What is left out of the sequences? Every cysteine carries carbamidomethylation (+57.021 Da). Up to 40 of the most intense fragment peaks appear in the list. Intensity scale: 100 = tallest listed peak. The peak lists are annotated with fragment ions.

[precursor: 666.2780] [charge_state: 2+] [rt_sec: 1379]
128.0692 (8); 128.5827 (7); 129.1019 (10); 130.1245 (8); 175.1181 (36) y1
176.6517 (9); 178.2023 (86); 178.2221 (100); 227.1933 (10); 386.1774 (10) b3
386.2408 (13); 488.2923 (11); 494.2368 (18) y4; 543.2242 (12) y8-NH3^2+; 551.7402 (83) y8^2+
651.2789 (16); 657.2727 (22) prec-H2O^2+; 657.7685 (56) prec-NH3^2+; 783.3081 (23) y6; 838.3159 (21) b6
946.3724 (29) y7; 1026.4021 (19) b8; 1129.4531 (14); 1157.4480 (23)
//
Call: NDRYCESTMR
Probability: 99%
Chemical formula: C51H82N18O20S2 | Calculated monoisotopic mass: 1330.5394 Da | Error: +1.5 ppm | Matched intensity: 51% | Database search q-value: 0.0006 | Measured neutral mass: 1330.541 Da | Stretches of unproven order: N1-D2, C5-E6, S7-T8

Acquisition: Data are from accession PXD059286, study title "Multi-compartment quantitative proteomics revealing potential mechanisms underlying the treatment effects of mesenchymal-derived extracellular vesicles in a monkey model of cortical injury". The sample was prepared from Macaca mulatta. Recorded for this sample: material: depleted plasma; health: cortical injury of primary motor cortex; time: 14 days after injury (before second infusion). Proteins were digested with trypsin. Run on Orbitrap Fusion Lumos, fragmented with HCD.